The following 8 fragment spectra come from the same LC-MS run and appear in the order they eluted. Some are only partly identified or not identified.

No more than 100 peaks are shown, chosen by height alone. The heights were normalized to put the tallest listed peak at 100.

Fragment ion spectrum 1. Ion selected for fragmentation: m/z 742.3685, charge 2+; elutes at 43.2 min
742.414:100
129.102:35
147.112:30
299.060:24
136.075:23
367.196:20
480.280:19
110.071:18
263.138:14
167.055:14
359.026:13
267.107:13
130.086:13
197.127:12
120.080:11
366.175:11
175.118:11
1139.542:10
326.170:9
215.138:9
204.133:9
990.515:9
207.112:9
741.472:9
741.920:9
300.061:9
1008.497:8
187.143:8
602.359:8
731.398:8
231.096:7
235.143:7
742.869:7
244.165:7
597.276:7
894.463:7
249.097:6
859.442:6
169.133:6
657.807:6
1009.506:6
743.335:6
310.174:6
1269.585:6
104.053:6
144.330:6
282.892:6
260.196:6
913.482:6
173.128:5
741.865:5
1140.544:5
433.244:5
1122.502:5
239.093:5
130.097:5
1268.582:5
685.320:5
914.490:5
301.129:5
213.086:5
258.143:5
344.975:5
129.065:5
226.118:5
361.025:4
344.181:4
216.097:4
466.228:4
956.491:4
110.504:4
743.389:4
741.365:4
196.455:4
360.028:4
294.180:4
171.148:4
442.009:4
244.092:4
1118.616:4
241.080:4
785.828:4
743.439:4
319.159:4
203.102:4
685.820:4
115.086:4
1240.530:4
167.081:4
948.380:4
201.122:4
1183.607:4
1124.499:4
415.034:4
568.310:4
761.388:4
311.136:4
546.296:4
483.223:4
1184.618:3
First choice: LTEMNYEGRLEK selected as M+1
How sure: almost certain, 99%
Interpreted peaks:
- 147.11: y1
- 602.36: y5
- 731.40: y6
- 894.46: y7
- 1008.50: y8
- 1139.54: y9
- 1268.58: y10
- 685.32: y11^2
- 215.14: b2
- 344.18: b3
- 129.10: y1-18
- 130.09: y1-17
- 258.14: y2-18
- 197.13: b2-18
- 326.17: b3-18
- 187.14: a2
- 741.87: precursor^2
- 104.05: immonium M
- 136.08: immonium Y
- 685.82: y11^2+i
- 1009.51: y8+i
- 1140.54: y9+i
- 1269.59: y10+i

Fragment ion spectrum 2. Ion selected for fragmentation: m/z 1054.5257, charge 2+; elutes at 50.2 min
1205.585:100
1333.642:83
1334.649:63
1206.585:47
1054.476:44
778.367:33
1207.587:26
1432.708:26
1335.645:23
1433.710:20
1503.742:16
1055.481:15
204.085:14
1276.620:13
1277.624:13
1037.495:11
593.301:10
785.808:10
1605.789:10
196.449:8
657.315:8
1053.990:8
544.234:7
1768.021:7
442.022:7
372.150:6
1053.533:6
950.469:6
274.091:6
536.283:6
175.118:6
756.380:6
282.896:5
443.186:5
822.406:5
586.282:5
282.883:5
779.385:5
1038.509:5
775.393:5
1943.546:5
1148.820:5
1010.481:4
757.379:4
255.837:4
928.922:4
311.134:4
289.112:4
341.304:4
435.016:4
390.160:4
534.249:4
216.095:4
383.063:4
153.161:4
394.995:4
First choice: LTSSNTAVGAPASGAASAGPYTR selected as M+1
How sure: almost certain, 99%
Interpreted peaks:
- 175.12: y1
- 536.28: y4
- 593.30: y5
- 822.41: y8
- 950.47: y10
- 1037.50: y11
- 1205.59: y13
- 1276.62: y14
- 1333.64: y15
- 1432.71: y16
- 1503.74: y17
- 586.28: b6-18
- 657.32: b7-18
- 756.38: b8-18
- 216.10: NT internal
- 289.11: SSN internal
- 390.16: TSSN internal
- 757.38: b8-18+i
- 1206.59: y13+i
- 1207.59: y13+2i
- 1277.62: y14+i
- 1334.65: y15+i
- 1335.65: y15+2i
- 1433.71: y16+i

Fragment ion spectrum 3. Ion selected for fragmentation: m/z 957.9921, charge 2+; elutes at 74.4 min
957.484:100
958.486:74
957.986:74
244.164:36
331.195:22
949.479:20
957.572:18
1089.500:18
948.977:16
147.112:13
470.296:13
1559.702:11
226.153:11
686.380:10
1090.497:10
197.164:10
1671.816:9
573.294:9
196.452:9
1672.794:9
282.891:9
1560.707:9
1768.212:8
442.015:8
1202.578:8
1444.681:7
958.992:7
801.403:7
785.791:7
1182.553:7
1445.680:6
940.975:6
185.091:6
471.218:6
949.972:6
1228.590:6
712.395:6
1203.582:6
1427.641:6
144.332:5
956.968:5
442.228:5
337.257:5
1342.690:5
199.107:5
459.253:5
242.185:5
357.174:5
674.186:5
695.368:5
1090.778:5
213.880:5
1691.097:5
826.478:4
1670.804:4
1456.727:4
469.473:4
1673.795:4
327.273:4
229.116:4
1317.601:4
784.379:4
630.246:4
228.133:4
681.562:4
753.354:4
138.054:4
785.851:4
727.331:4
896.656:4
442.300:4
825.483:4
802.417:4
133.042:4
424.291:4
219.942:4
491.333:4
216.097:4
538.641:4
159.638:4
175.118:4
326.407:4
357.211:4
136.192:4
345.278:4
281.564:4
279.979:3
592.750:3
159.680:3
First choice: KLLDQNLC[Carbamidomethyl]QDLNQSPK selected as M+1
How sure: almost certain, 99%
Interpreted peaks:
- 147.11: y1
- 244.16: y2
- 331.20: y3
- 459.25: y4
- 573.29: y5
- 686.38: y6
- 801.40: y7
- 1089.50: y9
- 1202.58: y10
- 1444.68: y12
- 1559.70: y13
- 1672.79: y14
- 242.19: b2
- 470.30: b4
- 712.40: b6
- 825.48: b7
- 1228.59: b10
- 1670.80: b14
- 226.15: y2-18
- 442.23: y4-17
- 784.38: y7-17
- 1427.64: y12-17
- 337.26: b3-18
- 695.37: b6-17
- 327.27: a3
- 442.30: a4
- 948.98: precursor-17^2
- 957.48: precursor^2
- 185.09: SP internal
- 216.10: QS internal
- 228.13: NL internal
- 229.12: LD internal
- 357.17: LDQ internal
- 471.22: LDQN internal
- 133.04: immonium C(cam)
- 949.48: precursor-17^2+i
- 949.97: precursor-17^2+2i
- 957.99: precursor^2+i
- 958.49: precursor^2+2i
- 958.99: precursor^2+3i
- 1090.50: y9+i
- 1203.58: y10+i
- 1445.68: y12+i
- 1560.71: y13+i
- 1671.82: b14+i
- 1673.80: y14+i

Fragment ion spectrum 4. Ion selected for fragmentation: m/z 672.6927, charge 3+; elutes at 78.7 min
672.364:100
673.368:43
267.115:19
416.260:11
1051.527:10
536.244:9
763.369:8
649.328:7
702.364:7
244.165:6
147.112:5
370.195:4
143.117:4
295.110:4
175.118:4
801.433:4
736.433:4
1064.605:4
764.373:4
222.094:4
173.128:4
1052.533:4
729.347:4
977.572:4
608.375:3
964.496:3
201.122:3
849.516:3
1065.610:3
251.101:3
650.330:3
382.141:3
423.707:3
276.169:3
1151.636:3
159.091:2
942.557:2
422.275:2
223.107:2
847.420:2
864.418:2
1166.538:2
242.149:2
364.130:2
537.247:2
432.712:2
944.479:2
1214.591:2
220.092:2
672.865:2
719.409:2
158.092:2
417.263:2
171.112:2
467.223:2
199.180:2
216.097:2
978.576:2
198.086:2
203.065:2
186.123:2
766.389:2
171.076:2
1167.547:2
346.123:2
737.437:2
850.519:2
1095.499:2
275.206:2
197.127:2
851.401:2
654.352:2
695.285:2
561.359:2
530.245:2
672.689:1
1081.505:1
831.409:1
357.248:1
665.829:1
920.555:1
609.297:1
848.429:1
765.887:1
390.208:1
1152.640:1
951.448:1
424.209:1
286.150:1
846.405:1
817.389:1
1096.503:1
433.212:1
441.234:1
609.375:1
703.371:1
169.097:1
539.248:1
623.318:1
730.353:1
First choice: RYTDLNTSSGAIQSVFKK selected as M+1
How sure: almost certain, 99%
Interpreted peaks:
- 147.11: y1
- 275.21: y2
- 422.28: y3
- 608.38: y5
- 736.43: y6
- 849.52: y7
- 920.56: y8
- 977.57: y9
- 1064.61: y10
- 1151.64: y11
- 536.24: b4
- 649.33: b5
- 763.37: b6
- 864.42: b7
- 432.71: b7^2
- 951.45: b8
- 1095.50: b10
- 1166.54: b11
- 719.41: y6-17
- 416.26: y7-18^2
- 846.41: b7-18
- 423.71: b7-18^2
- 467.22: b8-18^2
- 539.25: b10-18^2
- 198.09: SGA-18 internal
- 216.10: SGA internal
- 242.15: GAI internal
- 424.21: b7-18^2+i
- 433.21: b7^2+i
- 537.25: b4+i
- 609.38: y5+i
- 650.33: b5+i
- 737.44: y6+i
- 764.37: b6+i
- 850.52: y7+i
- 978.58: y9+i
- 1065.61: y10+i
- 1096.50: b10+i
- 1152.64: y11+i
- 1167.55: b11+i

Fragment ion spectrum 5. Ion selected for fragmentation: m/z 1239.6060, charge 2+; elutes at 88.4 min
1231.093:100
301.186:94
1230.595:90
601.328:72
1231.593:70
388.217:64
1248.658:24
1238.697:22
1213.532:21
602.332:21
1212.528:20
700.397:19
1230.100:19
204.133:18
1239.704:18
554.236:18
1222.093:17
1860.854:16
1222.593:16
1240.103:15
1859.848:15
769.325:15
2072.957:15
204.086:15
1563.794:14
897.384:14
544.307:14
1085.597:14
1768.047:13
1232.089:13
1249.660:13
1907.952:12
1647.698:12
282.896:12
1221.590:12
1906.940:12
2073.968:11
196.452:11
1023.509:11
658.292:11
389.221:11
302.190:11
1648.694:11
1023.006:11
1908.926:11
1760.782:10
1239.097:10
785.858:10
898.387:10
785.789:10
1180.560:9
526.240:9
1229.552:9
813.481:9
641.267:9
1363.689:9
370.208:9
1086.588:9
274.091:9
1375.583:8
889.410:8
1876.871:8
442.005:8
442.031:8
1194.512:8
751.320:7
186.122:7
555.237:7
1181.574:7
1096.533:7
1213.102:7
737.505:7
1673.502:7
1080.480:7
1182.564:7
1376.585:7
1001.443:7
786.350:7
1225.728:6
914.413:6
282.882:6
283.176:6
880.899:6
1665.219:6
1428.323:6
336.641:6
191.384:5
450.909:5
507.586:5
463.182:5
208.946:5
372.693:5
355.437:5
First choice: QGTFHSQQSLDYGSQLVGGVSPGK selected as M+1
How sure: almost certain, 99%
Interpreted peaks:
- 204.13: y2
- 301.19: y3
- 388.22: y4
- 544.31: y6
- 601.33: y7
- 700.40: y8
- 813.48: y9
- 1085.60: y12
- 1248.66: y13
- 1363.69: y14
- 1563.79: y16
- 1906.94: y19
- 658.29: b6
- 914.41: b8
- 1001.44: b9
- 1229.55: b11
- 889.41: b16^2
- 1876.87: b17
- 186.12: y2-18
- 283.18: y3-18
- 370.21: y4-18
- 554.24: b5-17
- 641.27: b6-17
- 769.33: b7-17
- 897.38: b8-17
- 1212.53: b11-17
- 1375.58: b12-17
- 1647.70: b15-17
- 1760.78: b16-17
- 880.90: b16-17^2
- 1859.85: b17-17
- 2072.96: b20-17
- 1230.10: precursor-18^2
- 1230.60: precursor-17^2
- 1239.10: precursor^2
- 302.19: y3+i
- 389.22: y4+i
- 555.24: b5-17+i
- 602.33: y7+i
- 898.39: b8-17+i
- 1213.53: b11-17+i
- 1231.09: precursor-17^2+i
- 1231.59: precursor-17^2+2i
- 1232.09: precursor-17^2+3i
- 1249.66: y13+i
- 1376.59: b12-17+i
- 1648.69: b15-17+i
- 1860.85: b17-17+i
- 1907.95: y19+i
- 2073.97: b20-17+i

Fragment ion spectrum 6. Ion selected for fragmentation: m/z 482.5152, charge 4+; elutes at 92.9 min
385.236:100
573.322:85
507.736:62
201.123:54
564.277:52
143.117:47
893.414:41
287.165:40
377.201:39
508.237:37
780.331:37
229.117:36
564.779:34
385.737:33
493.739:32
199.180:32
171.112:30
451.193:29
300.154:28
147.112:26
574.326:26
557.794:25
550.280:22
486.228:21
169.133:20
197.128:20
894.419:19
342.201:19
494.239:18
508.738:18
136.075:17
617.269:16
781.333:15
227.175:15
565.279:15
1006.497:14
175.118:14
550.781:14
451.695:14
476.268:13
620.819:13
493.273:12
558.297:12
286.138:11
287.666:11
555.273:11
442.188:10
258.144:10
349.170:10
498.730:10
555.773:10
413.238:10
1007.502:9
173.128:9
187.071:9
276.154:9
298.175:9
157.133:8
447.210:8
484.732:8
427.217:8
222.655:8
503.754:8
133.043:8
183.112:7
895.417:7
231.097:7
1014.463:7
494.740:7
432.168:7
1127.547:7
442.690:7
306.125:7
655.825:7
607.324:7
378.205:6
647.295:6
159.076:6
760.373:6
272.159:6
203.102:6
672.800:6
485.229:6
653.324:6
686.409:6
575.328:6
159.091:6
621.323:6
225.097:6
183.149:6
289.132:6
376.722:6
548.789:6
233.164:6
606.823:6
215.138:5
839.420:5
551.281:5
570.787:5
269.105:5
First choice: C[Carbamidomethyl]KTESHTGLLLLPVTEK selected as M+1
How sure: almost certain, 99%
Interpreted peaks:
- 147.11: y1
- 276.15: y2
- 377.20: y3
- 476.27: y4
- 573.32: y5
- 287.17: y5^2
- 686.41: y6
- 289.13: b2
- 451.19: b8^2
- 1014.46: b9
- 507.74: b9^2
- 1127.55: b10
- 564.28: b10^2
- 620.82: b11^2
- 258.14: y2-18
- 442.19: b8-18^2
- 498.73: b9-18^2
- 555.27: b10-18^2
- 133.04: a1
- 272.16: TGL internal
- 298.18: PVT internal
- 427.22: PVTE internal
- 287.67: y5^2+i
- 378.21: y3+i
- 442.69: b8-18^2+i
- 451.70: b8^2+i
- 508.24: b9^2+i
- 508.74: b9^2+2i
- 555.77: b10-18^2+i
- 564.78: b10^2+i
- 565.28: b10^2+2i
- 574.33: y5+i
- 575.33: y5+2i
- 621.32: b11^2+i

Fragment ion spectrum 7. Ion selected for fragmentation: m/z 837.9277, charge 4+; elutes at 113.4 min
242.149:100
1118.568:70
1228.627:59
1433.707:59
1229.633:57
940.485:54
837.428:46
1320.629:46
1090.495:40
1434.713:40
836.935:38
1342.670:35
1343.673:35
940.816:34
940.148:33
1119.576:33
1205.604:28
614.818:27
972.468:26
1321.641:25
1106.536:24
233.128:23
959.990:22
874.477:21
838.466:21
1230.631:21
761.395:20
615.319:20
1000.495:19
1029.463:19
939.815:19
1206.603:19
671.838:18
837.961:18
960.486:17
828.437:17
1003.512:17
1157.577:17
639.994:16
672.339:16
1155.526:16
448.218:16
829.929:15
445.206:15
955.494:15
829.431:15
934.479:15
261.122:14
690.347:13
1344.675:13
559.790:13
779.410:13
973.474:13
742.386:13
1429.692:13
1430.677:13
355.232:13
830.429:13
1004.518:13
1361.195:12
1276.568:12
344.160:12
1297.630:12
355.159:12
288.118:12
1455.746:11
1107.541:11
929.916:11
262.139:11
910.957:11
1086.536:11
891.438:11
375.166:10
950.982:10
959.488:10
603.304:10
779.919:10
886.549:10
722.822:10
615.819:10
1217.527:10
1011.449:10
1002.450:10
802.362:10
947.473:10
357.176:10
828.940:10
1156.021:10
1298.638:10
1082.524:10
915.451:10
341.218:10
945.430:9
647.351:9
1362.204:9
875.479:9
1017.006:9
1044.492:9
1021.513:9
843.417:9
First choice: IVQTYHVNMAGTNPYTTINPQEINAKWDK selected as M+2
How sure: more likely than not, 75%
Alternatives: IVQTYHVNMAGTN[Deamidated]PYTTINPQEINAKWDK selected as M+1, less likely, 15%
The 1 Da shift has two readings: isotope or deamidation.
Interpreted peaks, assuming the first:
- 262.14: y2
- 448.22: y3
- 647.35: y5
- 761.40: y6
- 874.48: y7
- 1003.51: y8
- 1228.63: y10
- 614.82: y10^2
- 1342.67: y11
- 671.84: y11^2
- 1455.75: y12
- 910.96: y15^2
- 959.49: y16^2
- 639.99: y16^3
- 341.22: b3
- 742.39: b6
- 955.49: b8
- 1086.54: b9
- 1157.58: b10
- 1429.69: b13
- 950.98: y16-17^2
- 1297.63: b12-18
- 355.16: PQE internal
- 357.18: EIN internal
- 375.17: NPY internal
- 690.35: PYTTIN internal
- 615.32: y10^2+i
- 615.82: y10^2+2i
- 672.34: y11^2+i
- 875.48: y7+i
- 959.99: y16^2+i
- 960.49: y16^2+2i
- 1004.52: y8+i
- 1229.63: y10+i
- 1230.63: y10+2i
- 1298.64: b12-18+i
- 1343.67: y11+i
- 1344.68: y11+2i

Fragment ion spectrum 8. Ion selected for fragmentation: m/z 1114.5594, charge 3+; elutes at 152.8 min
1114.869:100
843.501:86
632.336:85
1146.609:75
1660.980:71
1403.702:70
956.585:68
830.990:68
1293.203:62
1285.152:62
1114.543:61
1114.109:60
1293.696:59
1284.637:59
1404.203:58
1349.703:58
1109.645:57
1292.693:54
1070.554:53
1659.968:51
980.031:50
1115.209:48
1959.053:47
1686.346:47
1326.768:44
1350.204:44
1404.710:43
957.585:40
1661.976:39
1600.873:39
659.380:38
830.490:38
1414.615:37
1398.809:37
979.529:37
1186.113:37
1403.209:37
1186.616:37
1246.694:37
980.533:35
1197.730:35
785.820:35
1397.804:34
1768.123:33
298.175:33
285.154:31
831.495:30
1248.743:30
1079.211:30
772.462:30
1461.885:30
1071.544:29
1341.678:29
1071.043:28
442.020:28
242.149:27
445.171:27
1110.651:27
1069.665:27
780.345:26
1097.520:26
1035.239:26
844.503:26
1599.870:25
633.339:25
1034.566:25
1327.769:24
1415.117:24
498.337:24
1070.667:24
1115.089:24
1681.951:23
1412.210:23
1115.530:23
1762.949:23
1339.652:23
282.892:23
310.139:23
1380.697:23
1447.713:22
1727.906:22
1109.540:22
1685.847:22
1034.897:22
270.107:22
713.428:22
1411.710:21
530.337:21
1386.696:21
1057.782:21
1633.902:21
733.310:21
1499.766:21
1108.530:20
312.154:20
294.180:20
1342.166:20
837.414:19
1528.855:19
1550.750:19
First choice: MSTSKPN[Deamidated]MSDLGQSLYAMAEQLIALENRLK selected as M+1
How sure: more likely than not, 65%
Alternatives: MSTSKPNMSDLGQ[Deamidated]SLYAMAEQLIALENRLK selected as M+1, less likely, 15%; MSTSKPNMSDLGQSLYAMAEQLIALENRLK selected as M+2, less likely, 10%
The 1 Da shift has two readings: isotope or deamidation.
Interpreted peaks, assuming the first:
- 530.34: y4
- 659.38: y5
- 772.46: y6
- 843.50: y7
- 956.59: y8
- 1069.67: y9
- 1197.73: y10
- 1326.77: y11
- 1397.80: y12
- 1528.86: y13
- 1599.87: y14
- 1762.95: y15
- 1403.70: y25^2
- 733.31: b14^2
- 1108.53: precursor-17^3
- 844.50: y7+i
- 957.59: y8+i
- 1070.67: y9+i
- 1327.77: y11+i
- 1398.81: y12+i
- 1404.20: y25^2+i
- 1404.71: y25^2+2i
- 1600.87: y14+i

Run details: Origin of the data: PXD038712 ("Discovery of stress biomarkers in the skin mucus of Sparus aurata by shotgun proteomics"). Species of origin: Sparus aurata. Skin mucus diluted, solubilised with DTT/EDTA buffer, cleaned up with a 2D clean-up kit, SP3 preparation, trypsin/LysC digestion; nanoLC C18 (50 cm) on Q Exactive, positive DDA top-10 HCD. Sample details: material: skin mucus; treatment: hypoxia. The peptides come from proteins digested with trypsin. For these measurements the instrument was Q Exactive.